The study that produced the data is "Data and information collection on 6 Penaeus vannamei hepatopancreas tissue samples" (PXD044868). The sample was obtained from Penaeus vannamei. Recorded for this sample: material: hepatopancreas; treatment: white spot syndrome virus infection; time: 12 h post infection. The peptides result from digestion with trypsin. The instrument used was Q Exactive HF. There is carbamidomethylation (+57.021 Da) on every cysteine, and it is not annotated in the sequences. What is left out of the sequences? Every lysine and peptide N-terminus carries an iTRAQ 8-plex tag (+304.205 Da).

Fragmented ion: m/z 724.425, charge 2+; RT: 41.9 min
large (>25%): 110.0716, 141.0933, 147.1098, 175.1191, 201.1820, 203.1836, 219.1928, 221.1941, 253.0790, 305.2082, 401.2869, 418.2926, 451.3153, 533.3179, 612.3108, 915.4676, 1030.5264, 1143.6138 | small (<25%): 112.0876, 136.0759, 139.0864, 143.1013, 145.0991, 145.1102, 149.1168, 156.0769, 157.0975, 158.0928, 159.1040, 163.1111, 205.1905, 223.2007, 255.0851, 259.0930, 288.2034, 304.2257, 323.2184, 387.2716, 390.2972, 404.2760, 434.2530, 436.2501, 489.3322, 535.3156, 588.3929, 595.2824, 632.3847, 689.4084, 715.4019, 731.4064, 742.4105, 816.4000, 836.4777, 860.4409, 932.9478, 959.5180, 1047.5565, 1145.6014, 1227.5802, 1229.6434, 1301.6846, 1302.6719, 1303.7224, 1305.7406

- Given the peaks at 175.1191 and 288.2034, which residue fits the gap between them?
  A residue mass of 113.0841, that of leucine or isoleucine (L/I), matches the observed gap of 113.0843.

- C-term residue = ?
  R = arginine.

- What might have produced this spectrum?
  LAVENTDLLR
Reliability: high

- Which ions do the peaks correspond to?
  112.0876  imm. R-NH3
158.0928  y1-NH3
175.1191  y1
288.2034  y2
390.2972  a1
401.2869  y3
418.2926  b1
489.3322  b2
588.3929  b3
731.4064  y6
860.4409  y7
959.5180  y8
1030.5264  b7-NH3
1047.5565  b7
1143.6138  b8-NH3

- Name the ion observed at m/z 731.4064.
  At m/z 731.4064 the ion is y6, which denotes the last 6 residues (NTDLLR), charge 1+.

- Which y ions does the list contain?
  y1, y2, y3, y6, y7 and y8.

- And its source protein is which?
  Paramyosin (C7M84_006014, A0A423TG84), residues 25 to 34; it is shared, with other genes numbering 2.

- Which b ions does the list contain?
  b1, b2, b3 and b7.